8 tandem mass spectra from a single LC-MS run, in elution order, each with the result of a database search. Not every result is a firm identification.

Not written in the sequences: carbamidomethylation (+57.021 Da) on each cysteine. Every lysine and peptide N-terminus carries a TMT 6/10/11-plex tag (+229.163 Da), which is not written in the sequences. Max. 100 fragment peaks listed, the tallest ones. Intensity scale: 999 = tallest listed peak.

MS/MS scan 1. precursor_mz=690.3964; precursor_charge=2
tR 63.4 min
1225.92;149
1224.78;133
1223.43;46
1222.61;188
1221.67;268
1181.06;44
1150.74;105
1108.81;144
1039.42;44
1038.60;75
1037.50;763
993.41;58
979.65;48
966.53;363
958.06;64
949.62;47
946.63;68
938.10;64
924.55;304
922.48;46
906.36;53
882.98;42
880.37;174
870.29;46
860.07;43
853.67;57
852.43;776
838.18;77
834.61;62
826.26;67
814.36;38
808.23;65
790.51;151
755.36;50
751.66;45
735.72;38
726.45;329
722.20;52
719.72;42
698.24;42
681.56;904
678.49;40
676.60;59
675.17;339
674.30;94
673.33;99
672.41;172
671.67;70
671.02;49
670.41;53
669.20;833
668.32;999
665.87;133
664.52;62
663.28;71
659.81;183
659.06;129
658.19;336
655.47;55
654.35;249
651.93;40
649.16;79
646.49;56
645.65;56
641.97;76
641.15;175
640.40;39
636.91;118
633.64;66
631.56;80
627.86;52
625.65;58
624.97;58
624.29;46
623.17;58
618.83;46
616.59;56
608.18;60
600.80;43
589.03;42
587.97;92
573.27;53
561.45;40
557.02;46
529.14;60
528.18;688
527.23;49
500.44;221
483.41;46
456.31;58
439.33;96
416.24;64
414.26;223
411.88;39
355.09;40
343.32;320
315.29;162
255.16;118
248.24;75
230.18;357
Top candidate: IANPTPTPSPR
Estimated probability: 99%
Peak assignments: 255.16 y2-NH3 | 315.29 a1 | 343.32 b1 | 414.26 b2 | 456.31 y4 | 500.44 a3 | 528.18 b3 | 529.14 b3 iso1 | 654.35 y6 | 655.47 y6 iso1 | 681.56 parent-H2O²⁺ | 726.45 b5 | 755.36 y7 | 852.43 y8 | 924.55 b7 | 966.53 y9 | 1037.50 y10 | 1038.60 y10 iso1

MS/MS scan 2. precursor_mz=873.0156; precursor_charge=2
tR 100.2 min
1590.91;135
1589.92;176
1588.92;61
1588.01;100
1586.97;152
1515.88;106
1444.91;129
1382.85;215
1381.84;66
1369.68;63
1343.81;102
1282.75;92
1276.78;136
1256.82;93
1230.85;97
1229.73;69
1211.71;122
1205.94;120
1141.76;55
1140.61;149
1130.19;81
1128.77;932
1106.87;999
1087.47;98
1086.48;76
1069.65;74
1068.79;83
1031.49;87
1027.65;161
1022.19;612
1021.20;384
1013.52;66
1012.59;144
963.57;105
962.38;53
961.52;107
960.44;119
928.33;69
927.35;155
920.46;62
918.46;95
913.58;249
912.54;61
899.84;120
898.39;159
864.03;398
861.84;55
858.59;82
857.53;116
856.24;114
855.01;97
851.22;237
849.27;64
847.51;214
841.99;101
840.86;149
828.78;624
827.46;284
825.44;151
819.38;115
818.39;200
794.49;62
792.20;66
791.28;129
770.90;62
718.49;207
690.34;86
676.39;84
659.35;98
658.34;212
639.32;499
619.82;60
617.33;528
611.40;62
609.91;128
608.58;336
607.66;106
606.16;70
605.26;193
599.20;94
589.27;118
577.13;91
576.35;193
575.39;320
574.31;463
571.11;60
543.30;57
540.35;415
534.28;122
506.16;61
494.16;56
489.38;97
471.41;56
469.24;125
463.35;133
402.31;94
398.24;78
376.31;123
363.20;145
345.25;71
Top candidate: ATSQPLAELAASK
Estimated probability: 99%
Peak assignments: 376.31 y1 | 402.31 b2 | 463.35 y2 | 471.41 b3-H2O | 489.38 b3 | 534.28 y3 | 589.27 a4 | 599.20 b4-H2O | 605.26 y4 | 606.16 y4 iso1 | 617.33 b4 | 619.82 y10-H2O²⁺ | 718.49 y5 | 827.46 b6 | 847.51 y6 | 864.03 parent-H2O²⁺ | 898.39 b7 | 918.46 y7 | 1027.65 b8 | 1031.49 y8 | 1128.77 y9 | 1140.61 b9 | 1141.76 b9 iso1 | 1211.71 b10 | 1256.82 y10 | 1282.75 b11 | 1343.81 y11 | 1369.68 b12 | 1444.91 y12

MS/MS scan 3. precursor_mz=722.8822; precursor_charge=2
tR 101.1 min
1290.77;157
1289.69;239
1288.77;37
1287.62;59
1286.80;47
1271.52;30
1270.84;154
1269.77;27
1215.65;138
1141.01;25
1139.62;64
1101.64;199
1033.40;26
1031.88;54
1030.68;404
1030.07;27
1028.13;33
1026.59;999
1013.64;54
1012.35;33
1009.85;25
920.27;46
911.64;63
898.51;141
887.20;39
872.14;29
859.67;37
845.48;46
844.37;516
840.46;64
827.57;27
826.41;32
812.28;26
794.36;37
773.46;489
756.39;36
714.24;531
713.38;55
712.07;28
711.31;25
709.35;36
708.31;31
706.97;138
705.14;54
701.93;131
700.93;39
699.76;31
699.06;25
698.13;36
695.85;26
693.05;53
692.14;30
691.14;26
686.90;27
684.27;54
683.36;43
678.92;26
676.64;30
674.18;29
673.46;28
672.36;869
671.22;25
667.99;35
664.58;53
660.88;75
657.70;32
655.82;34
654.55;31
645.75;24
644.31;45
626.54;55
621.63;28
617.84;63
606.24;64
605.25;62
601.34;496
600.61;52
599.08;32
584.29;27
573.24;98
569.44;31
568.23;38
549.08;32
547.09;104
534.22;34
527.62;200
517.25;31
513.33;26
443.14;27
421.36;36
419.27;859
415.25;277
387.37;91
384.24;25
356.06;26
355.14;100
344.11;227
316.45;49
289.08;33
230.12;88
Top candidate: NAWAPAADIMR
Estimated probability: 99%
Peak assignments: 344.11 b1 | 387.37 a2 or y7²⁺ | 415.25 b2 | 419.27 y3 | 517.25 y4-NH3 | 534.22 y4 | 573.24 a3 | 584.29 b3-NH3 | 601.34 b3 | 605.25 y5 | 644.31 a4 | 672.36 b4 | 673.46 b4 iso1 | 714.24 parent-H2O²⁺ | 756.39 y7-NH3 | 773.46 y7 | 826.41 y8-H2O | 840.46 b6 | 844.37 y8 | 845.48 y8 iso1 | 911.64 b7 | 1026.59 b8 | 1030.68 y9 | 1101.64 y10 | 1139.62 b9 | 1270.84 b10

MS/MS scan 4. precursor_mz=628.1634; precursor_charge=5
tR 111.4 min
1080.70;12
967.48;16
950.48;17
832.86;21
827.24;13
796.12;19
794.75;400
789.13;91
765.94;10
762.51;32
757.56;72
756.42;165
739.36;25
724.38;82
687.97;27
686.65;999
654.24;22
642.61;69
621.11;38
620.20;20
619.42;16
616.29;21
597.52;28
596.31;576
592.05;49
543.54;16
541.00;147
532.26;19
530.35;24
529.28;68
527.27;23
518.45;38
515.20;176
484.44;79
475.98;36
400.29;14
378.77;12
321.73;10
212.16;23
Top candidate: AVELNPNIPVVLHLDHGDKIETVR
Estimated probability: 90%
Peak assignments: 400.29 b2 | 529.28 b3 | 530.35 b3 iso1 | 541.00 b8²⁺ | 621.11 y14³⁺ | 654.24 y15³⁺ | 686.65 y16³⁺ | 724.38 y17³⁺ | 739.36 b5-NH3 | 756.42 b5 | 757.56 b5 iso1 | 794.75 y19³⁺ | 967.48 b7

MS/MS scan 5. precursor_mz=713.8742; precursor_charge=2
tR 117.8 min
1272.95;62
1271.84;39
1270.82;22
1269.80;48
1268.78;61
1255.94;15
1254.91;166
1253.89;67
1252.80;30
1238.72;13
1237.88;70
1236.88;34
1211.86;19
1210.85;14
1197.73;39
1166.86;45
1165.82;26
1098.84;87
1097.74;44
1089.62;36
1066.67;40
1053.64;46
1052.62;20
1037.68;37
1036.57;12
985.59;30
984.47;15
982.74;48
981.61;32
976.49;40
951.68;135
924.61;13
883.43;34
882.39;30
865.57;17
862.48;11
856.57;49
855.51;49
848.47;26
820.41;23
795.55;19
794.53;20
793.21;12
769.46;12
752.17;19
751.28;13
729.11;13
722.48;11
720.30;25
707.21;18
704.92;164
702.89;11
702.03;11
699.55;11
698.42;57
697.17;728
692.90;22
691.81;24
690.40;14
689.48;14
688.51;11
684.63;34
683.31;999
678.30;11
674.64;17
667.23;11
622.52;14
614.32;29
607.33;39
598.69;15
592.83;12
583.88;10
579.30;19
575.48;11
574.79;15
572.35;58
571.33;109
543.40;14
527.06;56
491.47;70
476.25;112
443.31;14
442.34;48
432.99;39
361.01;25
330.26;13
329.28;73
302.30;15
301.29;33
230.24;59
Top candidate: MN(+0.98)MLQQIYR
Estimated probability: 90%
Peak assignments: 476.25 b2 | 607.33 b3 | 704.92 parent-H2O²⁺ | 720.30 b4 | 848.47 b5 | 951.68 y7 | 976.49 b6 | 1066.67 y8 | 1089.62 b7 | 1252.80 b8

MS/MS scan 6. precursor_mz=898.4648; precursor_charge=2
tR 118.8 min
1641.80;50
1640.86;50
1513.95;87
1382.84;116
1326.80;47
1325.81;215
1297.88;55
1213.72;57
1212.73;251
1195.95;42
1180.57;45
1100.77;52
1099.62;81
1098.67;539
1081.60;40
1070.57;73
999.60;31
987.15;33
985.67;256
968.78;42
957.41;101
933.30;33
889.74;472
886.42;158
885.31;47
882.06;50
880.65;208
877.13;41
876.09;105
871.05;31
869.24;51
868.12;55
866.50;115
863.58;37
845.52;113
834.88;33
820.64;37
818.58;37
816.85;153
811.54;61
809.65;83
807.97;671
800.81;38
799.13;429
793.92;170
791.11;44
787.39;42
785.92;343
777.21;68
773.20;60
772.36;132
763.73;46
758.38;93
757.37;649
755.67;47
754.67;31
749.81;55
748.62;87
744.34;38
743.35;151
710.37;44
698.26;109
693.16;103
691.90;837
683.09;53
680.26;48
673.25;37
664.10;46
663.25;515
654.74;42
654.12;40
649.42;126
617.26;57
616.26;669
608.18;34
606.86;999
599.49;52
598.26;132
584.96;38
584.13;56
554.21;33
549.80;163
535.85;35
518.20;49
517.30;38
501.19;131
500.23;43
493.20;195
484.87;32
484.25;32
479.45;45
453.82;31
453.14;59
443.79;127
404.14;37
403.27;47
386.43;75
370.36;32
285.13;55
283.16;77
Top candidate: RDDGVNVINIGMTY
Estimated probability: 99%
Peak assignments: 283.16 y2 | 386.43 b1 | 453.14 y4-H2O | 484.25 b2-NH3 | 493.20 b7²⁺ | 501.19 b2 | 549.80 b8²⁺ | 584.13 y5 | 598.26 b3-H2O | 606.86 b9²⁺ | 616.26 b3 | 617.26 b3 iso1 | 663.25 b10²⁺ | 673.25 b4 | 680.26 y6-H2O | 691.90 b11²⁺ | 698.26 y6 | 757.37 b12²⁺ | 772.36 b5 | 773.20 b5 iso1 | 807.97 b13²⁺ | 811.54 y7 | 886.42 b6 | 889.74 parent-H2O²⁺ | 985.67 b7 | 1081.60 b8-NH3 | 1098.67 b8 | 1099.62 b8 iso1 | 1180.57 y11 | 1212.73 b9 | 1213.72 b9 iso1 | 1325.81 b10 | 1326.80 b10 iso1 | 1382.84 b11 | 1513.95 b12

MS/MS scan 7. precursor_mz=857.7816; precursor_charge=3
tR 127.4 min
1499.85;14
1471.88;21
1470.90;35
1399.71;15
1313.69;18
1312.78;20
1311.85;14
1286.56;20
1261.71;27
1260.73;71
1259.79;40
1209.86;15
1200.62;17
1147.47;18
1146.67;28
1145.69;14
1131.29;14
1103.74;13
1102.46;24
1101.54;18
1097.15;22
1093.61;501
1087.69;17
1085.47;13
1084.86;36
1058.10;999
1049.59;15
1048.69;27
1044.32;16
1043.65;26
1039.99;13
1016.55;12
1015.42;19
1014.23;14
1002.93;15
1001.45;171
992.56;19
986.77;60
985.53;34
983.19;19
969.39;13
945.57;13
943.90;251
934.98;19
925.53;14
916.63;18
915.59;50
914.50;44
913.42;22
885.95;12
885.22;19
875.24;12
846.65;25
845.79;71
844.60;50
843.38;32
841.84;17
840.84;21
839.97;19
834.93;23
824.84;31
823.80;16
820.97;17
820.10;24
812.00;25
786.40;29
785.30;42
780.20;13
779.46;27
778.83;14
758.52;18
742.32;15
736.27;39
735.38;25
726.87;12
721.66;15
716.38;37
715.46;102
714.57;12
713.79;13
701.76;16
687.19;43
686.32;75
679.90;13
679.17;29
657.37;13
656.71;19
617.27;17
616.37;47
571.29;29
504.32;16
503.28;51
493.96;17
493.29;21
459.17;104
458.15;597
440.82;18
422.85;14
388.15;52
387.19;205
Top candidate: SSVLVQ(+0.98)AACNPLSTQVDIAPDR
Estimated probability: 65%
Next best: SSVLVQAACN(+0.98)PLSTQVDIAPDR 15%; SSVLVQAACNPLSTQ(+0.98)VDIAPDR 15%
Positional isomers that this scan does not fully resolve.
Peak assignments, assuming the first: 387.19 y3 | 388.15 y3 iso1 | 458.15 y4 | 459.17 y4 iso1 | 503.28 b3 | 504.32 b3 iso1 | 571.29 y5 | 616.37 b4 | 617.27 b4 iso1 | 686.32 y6 | 687.19 y6 iso1 | 715.46 b5 | 716.38 b5 iso1 | 779.46 b13²⁺ | 785.30 y7 | 844.60 b6 | 913.42 y8 | 915.59 b7 | 916.63 b7 iso1 | 943.90 b16²⁺ | 986.77 b8 | 1001.45 b17²⁺ | 1048.69 b18-H2O²⁺ | 1146.67 b9 | 1260.73 b10 | 1261.71 b10 iso1 | 1470.90 b12 | 1471.88 b12 iso1

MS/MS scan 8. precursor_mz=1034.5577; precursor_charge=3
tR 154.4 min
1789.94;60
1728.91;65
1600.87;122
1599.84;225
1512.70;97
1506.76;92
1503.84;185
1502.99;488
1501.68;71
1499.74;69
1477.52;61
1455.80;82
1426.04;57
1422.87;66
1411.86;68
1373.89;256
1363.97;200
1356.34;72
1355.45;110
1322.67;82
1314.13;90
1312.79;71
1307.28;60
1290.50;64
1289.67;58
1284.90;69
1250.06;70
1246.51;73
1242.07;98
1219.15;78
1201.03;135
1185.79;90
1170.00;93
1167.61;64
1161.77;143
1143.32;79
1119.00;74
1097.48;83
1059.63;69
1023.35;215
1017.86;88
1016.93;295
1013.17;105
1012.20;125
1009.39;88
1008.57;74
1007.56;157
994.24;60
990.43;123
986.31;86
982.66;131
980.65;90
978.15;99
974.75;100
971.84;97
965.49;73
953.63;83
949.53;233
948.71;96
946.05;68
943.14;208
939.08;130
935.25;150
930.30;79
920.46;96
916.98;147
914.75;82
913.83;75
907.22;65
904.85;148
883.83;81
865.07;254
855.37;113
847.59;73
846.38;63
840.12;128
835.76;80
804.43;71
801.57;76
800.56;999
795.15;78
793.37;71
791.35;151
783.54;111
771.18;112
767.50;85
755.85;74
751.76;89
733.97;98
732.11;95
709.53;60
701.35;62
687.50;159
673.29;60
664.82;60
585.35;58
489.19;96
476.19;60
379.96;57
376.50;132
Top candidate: IYLIDCPGIVQPGPN(+0.98)DTDSDLVLK
Estimated probability: 60%
Next best: IYLIDCPGIVQ(+0.98)PGPNDTDSDLVLK 10%
Positional isomers that this scan does not fully resolve.
Peak assignments, assuming the first: 376.50 y1 | 847.59 b5 | 865.07 y14²⁺ | 914.75 y15²⁺ | 1007.56 b6 | 1008.57 b6 iso1 | 1161.77 b8 | 1185.79 y20²⁺ | 1201.03 b20²⁺ | 1242.07 y21²⁺ | 1307.28 b22²⁺ | 1363.97 b23²⁺ | 1373.89 b10 | 1728.91 y14

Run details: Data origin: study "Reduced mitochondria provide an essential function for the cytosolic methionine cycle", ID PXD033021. Source organism: Paratrimastix pyriformis. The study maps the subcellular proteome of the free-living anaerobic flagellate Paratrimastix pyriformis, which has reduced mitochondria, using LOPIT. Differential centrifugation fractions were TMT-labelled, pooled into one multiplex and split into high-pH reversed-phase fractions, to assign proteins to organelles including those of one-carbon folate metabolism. Sample conditions: material: cells; tmt channels: differential centrifugation subcellular fractions (LOPIT). Protein digestion was performed with trypsin. Fragmentation was carried out by CID, with Orbitrap Fusion as the instrument. Fragment m/z values are accurate only to about 0.5.